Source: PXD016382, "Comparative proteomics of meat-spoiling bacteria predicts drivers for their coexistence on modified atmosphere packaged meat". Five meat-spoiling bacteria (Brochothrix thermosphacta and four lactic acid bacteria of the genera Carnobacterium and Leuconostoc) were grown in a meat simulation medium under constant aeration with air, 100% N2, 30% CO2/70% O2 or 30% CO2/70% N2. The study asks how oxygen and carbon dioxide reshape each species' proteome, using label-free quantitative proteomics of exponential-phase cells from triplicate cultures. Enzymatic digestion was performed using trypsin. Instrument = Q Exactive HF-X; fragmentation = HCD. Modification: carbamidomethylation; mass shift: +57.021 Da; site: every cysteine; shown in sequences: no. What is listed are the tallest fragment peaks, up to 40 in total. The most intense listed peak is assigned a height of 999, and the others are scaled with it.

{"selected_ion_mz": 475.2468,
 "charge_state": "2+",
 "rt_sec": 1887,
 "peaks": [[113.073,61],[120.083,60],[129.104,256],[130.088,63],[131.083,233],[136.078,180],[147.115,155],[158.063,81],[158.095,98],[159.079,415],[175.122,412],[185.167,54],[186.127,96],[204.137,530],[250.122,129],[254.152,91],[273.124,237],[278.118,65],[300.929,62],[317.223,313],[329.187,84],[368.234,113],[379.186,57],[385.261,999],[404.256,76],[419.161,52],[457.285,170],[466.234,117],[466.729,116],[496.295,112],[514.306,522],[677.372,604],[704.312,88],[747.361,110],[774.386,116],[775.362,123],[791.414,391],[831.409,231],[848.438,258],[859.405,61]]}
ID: TGNYEPIR (prob. 0.99)
Formula: C41H64N12O14; Theoretical neutral mass: 948.4665 Da; Error: +13.2 ppm; Share of listed intensity explained: 66%; Bonds covered: 6 of 7; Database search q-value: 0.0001; Protein match: Metal-dependent carboxypeptidase (RAK27_17710, A0AAW9K7C6); Residues the ladder does not order: P6-I7
Fragment matches: y1 = 175.122 | y3 = 385.261 | y4 = 514.306 | y5 = 677.372 | y6 = 791.414 | y7 = 848.438 | b2 = 159.079 | b3 = 273.124 | y1-17 = 158.095 | y3-17 = 368.234 | y4-18 = 496.295 | y6-17 = 774.386 | y7-17 = 831.409 | b4-17 = 419.161 | a2 = 131.083 | p-17^2 = 466.729 | int(NY-28) = 250.122 | int(NY) = 278.118 | imm(Y) = 136.078